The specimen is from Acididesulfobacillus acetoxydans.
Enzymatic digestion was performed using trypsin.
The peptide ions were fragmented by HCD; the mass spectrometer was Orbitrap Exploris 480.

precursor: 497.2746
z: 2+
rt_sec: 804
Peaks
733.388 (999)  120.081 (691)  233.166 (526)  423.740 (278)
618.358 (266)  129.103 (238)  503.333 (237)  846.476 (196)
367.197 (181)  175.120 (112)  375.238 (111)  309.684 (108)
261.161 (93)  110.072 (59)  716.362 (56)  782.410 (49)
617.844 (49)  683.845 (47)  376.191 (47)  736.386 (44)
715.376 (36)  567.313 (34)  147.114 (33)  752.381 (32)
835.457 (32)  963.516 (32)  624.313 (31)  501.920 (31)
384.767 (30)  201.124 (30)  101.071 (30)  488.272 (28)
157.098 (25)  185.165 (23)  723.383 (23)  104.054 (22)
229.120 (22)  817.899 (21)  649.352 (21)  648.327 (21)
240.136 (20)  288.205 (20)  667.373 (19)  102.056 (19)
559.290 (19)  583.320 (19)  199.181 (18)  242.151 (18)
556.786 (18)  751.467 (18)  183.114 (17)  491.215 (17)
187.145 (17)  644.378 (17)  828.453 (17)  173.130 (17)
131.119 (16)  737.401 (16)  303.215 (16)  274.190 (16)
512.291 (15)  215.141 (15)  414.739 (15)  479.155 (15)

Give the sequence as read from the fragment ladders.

Taking the precursor at m/z 497.2746 with its charge of 2+, we get a neutral mass of 992.535 Da.

For the y series, read from the C-terminus and start from water plus a proton (19.018):
y1 175.120: +156.102 = R
y2 288.205: +113.085 = L/I
y3 375.238: +87.033 = S
y4 503.333: +128.095 = K
y5 618.358: +115.025 = D
y6 733.388: +115.030 = D
y7 846.476: +113.088 = L/I
What is left from the last y ion to MH+: 147.07 = F

Series: b; read from: N-terminus; start: a proton (1.007):
b2 261.161: +260.154 = perhaps F + L/I (order unknown)
b3 376.191: +115.030 = D
b4 491.215: +115.024 = D

Calculated mass 992.529 Da; matched peptide FLDDKSLR. The ladders do not distinguish L from I.

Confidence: 0.99
Ion assignments:
120.081: F immonium
173.130: int(SL-CO)
175.120: y1
183.114: int(SL-H2O)
201.124: int(SL)
229.120: int(LD)
233.166: a2
261.161: b2
288.205: y2
309.684: y5++
367.197: y6++
375.238: y3
376.191: b3
414.739: y7-H2O++
423.740: y7++
488.272: parent-H2O++
491.215: b4
503.333: y4
618.358: y5
715.376: y6-H2O
716.362: y6-NH3
733.388: y6
846.476: y7
Probably mixed in: GVVTGIQVSHSHIR, charge 3, m/z 497.28; its peaks: b2 157.098, y5 649.352, y6 736.386, y7 835.457, y8 963.516